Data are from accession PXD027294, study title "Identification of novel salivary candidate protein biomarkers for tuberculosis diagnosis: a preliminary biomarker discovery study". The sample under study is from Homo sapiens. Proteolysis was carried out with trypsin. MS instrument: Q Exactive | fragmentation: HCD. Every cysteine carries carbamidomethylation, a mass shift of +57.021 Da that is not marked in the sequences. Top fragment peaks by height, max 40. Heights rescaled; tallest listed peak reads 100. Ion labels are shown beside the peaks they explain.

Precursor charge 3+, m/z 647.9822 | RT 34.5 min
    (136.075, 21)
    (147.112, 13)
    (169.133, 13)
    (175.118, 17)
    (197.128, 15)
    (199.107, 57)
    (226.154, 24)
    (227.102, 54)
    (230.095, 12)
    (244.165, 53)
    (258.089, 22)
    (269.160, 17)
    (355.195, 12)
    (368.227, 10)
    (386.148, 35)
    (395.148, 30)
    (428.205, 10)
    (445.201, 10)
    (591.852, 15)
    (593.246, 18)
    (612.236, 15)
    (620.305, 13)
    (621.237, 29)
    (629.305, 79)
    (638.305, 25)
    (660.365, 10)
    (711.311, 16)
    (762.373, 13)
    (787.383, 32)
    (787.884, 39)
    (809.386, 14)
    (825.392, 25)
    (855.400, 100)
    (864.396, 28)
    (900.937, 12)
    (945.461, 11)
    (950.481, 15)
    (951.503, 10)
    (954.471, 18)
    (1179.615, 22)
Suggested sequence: not identified